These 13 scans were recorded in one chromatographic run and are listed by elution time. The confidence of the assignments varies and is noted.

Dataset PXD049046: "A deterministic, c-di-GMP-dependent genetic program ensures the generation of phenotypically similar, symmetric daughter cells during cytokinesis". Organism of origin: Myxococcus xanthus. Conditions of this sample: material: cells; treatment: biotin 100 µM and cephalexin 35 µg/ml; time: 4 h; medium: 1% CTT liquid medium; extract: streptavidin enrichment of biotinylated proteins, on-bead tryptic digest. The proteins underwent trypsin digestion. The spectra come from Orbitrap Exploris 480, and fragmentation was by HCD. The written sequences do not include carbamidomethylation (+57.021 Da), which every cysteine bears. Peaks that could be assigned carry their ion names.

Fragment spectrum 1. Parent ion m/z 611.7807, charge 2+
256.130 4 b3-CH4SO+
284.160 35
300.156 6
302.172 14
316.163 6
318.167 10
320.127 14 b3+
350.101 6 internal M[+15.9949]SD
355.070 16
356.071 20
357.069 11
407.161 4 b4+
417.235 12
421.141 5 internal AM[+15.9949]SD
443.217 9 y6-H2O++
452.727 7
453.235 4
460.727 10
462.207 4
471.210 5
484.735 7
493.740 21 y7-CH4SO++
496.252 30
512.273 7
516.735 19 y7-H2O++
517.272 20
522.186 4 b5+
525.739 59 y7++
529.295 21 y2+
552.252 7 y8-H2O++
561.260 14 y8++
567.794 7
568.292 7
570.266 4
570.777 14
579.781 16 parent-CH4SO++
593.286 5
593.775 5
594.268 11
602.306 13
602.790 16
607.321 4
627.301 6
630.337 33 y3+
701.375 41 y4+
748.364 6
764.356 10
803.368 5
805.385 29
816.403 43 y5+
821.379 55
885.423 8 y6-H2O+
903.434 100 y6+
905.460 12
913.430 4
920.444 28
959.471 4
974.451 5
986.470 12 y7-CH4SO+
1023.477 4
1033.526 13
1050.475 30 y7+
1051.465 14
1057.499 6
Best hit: TAM[+15.9949]SDATK[+226.0776]R - good, 90%
Monoisotopic mass: 1221.5482 Da | Order not shown by the fragments: K8-R9

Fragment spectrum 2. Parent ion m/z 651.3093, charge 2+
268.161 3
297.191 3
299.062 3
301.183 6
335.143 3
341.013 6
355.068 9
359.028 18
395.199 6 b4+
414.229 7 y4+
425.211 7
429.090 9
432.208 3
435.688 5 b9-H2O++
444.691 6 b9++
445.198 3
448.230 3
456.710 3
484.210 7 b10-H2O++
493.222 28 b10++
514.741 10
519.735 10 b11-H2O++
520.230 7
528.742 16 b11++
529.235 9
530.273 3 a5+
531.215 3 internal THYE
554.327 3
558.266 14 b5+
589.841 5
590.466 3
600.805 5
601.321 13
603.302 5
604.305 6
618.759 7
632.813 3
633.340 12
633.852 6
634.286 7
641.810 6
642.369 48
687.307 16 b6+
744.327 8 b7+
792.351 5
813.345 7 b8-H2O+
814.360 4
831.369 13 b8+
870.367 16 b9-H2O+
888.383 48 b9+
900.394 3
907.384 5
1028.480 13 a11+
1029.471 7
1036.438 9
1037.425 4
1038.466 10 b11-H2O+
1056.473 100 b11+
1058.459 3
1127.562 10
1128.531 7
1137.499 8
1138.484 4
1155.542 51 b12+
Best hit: GVTHYEGSGPAVQ - firm, 99%
Monoisotopic mass: 1300.6048 Da | Peptide ends: one end was not made by the enzyme | Order not shown by the fragments: G1-H4

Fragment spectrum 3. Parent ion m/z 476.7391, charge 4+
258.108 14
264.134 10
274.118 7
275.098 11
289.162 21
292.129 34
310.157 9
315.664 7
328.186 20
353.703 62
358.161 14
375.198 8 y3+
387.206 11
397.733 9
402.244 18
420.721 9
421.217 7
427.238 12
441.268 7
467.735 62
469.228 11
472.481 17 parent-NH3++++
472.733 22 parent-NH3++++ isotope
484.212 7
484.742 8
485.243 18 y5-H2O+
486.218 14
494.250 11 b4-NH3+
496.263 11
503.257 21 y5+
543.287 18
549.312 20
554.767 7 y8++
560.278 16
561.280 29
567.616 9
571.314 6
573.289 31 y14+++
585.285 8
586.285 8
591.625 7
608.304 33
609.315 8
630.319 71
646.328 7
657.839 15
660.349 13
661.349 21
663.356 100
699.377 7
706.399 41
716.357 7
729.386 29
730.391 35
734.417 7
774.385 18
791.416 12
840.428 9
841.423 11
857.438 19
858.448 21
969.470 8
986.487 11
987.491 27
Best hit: WARPVADNHK[+226.0776]GAAER - tentative, 40%

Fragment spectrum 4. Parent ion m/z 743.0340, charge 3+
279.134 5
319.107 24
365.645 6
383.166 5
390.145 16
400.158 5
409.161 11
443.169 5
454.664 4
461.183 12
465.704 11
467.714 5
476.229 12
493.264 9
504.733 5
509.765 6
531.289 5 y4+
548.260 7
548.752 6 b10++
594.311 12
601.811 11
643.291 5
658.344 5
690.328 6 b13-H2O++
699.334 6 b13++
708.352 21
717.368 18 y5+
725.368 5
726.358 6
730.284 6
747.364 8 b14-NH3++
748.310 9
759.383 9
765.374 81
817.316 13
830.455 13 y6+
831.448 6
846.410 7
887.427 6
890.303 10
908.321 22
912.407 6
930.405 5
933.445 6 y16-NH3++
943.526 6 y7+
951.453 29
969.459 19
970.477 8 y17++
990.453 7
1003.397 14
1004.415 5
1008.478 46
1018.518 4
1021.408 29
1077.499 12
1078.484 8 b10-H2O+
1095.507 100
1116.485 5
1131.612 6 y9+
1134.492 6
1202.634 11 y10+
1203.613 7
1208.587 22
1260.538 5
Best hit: WTGKN[+0.9840]GQHDASTLIWVQER - fair, 80%

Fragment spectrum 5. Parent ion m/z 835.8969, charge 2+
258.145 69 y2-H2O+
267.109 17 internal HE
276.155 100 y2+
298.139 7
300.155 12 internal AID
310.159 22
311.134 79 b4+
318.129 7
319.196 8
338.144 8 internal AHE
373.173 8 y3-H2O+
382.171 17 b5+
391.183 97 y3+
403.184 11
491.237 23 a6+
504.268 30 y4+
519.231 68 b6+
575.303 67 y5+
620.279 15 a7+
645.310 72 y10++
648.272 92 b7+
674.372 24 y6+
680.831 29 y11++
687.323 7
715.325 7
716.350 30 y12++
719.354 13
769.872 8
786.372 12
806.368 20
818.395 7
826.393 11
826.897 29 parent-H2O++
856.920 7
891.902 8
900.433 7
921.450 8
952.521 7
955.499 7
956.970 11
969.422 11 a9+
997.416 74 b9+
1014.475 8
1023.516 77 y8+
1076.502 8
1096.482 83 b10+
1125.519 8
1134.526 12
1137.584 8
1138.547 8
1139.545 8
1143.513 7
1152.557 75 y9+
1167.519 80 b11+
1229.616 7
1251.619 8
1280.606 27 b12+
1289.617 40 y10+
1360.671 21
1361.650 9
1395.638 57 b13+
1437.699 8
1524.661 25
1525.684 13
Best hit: AN[-17.0265]AAAHEWYVAIDEK - fair, 70%

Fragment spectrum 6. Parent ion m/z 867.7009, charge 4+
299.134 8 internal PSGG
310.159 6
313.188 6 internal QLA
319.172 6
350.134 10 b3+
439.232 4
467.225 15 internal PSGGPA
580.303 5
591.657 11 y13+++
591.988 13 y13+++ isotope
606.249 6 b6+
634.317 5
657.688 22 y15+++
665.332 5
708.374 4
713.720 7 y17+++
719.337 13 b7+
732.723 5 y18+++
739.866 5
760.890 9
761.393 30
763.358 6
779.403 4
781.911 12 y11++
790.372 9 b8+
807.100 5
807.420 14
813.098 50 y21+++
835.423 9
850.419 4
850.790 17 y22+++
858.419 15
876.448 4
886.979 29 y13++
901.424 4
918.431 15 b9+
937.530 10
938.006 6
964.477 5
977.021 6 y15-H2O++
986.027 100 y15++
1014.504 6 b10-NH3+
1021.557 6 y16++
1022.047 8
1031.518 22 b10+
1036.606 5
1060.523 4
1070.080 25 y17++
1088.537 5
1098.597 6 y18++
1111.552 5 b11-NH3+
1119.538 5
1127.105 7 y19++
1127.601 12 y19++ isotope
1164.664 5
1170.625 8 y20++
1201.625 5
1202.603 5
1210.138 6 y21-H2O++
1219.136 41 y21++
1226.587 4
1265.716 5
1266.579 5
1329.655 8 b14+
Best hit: AYDAGQLAQLPSGGPAPTPLPK[+226.0776]QEEVRPTPR - speculative, 30%

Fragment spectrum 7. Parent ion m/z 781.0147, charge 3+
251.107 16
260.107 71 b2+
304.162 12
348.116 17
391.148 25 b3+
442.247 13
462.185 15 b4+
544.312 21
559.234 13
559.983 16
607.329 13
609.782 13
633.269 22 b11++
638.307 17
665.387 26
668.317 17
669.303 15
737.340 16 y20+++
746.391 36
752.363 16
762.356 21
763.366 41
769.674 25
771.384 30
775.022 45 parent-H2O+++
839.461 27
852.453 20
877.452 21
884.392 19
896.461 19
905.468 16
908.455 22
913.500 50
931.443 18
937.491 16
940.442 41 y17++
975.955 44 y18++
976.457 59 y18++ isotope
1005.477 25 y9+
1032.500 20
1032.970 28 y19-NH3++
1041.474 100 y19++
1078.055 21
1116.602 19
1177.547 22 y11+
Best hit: MQMALESVDHTAASIEEEAEK, carrying a sodium ion in place of a proton (+21.982 Da) at an undetermined site - tentative, 40%

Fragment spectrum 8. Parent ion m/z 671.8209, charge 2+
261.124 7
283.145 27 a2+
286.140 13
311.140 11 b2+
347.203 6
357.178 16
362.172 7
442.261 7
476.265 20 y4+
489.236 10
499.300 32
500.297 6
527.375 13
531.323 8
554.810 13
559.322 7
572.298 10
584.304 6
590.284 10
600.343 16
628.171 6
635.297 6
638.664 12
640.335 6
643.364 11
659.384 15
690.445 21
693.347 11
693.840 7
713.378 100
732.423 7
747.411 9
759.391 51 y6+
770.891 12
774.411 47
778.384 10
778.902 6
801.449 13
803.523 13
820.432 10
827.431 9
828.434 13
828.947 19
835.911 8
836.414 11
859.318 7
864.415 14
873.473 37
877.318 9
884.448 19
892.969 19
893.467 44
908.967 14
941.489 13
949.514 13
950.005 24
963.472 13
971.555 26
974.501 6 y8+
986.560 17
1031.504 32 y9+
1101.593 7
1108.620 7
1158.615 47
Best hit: YFGSQPWPFGR isolated at M+1 - tentative, 60%

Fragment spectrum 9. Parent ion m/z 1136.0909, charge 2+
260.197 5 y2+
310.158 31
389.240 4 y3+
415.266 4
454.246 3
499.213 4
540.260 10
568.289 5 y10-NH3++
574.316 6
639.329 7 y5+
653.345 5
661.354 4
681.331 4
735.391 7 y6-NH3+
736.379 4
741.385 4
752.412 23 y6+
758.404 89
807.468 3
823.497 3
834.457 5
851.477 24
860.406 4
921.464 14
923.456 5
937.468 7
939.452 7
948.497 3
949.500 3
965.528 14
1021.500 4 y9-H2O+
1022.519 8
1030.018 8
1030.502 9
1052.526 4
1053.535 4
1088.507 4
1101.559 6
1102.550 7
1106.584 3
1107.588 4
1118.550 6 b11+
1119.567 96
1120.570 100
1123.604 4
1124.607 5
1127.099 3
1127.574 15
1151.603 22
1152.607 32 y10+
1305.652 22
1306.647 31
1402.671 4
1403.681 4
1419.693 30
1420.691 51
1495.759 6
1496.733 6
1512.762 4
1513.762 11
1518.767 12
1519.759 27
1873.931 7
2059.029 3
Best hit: LDKGHNPAVDALADTLYSELK isolated at M+1 - speculative, 35%

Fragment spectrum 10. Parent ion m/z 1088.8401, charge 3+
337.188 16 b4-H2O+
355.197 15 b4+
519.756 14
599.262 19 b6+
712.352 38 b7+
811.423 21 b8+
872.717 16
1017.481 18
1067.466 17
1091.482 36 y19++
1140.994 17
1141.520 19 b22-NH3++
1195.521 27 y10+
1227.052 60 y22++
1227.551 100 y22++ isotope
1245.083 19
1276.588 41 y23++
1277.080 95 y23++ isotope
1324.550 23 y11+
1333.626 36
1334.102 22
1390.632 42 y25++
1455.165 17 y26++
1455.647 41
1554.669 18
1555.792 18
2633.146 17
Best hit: GPSLEDIVGDVGDDIEVTKEETENIDEM[+15.9949]AK isolated at M+1 - good, 90%
Monoisotopic mass: 3262.4922 Da | Order not shown by the fragments: G1-L4, G9-V11, G12-K19, E21-K30

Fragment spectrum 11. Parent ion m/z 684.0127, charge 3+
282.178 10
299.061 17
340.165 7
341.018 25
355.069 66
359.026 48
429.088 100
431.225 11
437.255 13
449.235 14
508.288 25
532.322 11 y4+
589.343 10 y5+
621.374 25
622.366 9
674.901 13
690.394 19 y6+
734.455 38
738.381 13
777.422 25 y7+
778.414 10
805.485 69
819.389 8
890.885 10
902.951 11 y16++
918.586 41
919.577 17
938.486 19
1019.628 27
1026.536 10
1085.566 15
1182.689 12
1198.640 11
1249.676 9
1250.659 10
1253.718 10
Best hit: MIAEAHFPFDLSTGPLFR isolated at M+1 - good, 90%
Monoisotopic mass: 2048.0190 Da | Order not shown by the fragments: M1-I2, A3-L11, P15-R18

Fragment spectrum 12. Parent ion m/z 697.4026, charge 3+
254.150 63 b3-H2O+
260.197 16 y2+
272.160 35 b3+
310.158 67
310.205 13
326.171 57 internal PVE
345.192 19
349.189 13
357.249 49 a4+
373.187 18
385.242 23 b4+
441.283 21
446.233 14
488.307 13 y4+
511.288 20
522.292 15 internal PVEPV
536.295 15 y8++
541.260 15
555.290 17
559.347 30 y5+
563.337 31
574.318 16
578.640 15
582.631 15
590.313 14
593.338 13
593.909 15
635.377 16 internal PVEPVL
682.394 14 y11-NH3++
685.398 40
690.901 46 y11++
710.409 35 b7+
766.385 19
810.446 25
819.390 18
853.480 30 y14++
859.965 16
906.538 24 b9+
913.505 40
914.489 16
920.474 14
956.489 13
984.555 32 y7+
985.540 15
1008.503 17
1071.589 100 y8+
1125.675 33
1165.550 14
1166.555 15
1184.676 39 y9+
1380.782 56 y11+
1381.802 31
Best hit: LTGLPVEPVLSAK[+226.0776]ADILK - good, 90%
Monoisotopic mass: 2089.1857 Da | Order not shown by the fragments: L1-G3, P5-E7, P8-V9, A12-K13, D15-I16, L17-K18

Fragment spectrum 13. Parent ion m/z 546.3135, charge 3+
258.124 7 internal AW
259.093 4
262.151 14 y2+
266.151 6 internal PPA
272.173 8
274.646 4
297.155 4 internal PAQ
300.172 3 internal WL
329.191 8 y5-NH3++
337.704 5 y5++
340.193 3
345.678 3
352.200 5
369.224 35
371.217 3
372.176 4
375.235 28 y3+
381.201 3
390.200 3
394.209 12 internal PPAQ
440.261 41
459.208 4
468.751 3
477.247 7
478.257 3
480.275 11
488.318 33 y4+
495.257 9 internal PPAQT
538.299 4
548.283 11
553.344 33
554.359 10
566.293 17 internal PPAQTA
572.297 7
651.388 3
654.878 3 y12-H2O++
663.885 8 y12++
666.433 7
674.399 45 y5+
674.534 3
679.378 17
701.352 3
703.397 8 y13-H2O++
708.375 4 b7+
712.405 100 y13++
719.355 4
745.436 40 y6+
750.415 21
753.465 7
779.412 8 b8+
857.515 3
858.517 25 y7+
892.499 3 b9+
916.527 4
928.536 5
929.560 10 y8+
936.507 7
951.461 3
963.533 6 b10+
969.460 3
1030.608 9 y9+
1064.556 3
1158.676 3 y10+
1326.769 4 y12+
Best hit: NVPPAQTALAWLLSR - good, 90%
Monoisotopic mass: 1635.9097 Da | Order not shown by the fragments: N1-V2, P4-A5, S14-R15